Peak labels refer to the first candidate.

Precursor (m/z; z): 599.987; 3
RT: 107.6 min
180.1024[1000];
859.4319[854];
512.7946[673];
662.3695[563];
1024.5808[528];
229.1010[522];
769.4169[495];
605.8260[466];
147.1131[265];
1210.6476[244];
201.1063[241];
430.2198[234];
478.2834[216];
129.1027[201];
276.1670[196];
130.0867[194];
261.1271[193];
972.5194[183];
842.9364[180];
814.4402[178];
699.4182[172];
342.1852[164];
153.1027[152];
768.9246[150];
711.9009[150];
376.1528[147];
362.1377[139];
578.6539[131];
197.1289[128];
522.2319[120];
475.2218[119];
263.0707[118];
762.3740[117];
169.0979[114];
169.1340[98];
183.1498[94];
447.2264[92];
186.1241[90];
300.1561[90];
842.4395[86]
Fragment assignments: y9 2+ = 512.7946, y12 2+ = 662.3695, y9 = 1024.5808, y14 2+ = 769.4169, y11 2+ = 605.8260, y1 = 147.1131, y11 = 1210.6476, y1-H2O = 129.1027, y1-NH3 = 130.0867, b2 = 261.1271, y15 2+ = 842.9364, y7 = 814.4402, y6 = 699.4182, y13 2+ = 711.9009, b3 = 376.1528, int M(ox)N(deam)V = 362.1377, p-CH4SO 3+ = 578.6539, b2-CH4SO = 197.1289, b4 = 475.2218, int M(ox)N(deam) = 263.0707, a4 = 447.2264, int IGE = 300.1561
Best candidate: IM(ox)N(deam)VIGEPIDERGPIK - 0.99
Mods: oxidation on M2 and deamidation on N3
Molecular formula: C78H132N20O26S
Calculated mass: 1796.9342 Da
Intensity explained: 54%
Bonds covered: 9 of 15
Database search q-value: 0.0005
Species: Mus musculus
Measured neutral mass: 1796.939 Da
Residues whose order the peaks leave open: G6-E7, P8-I9, E11-I15

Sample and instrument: The sample material stems from Mus musculus. The sample: material: primary hepatocytes; genotype: liver-specific Cluh knockout. The protease here was trypsin. Setup: Q Exactive, HCD.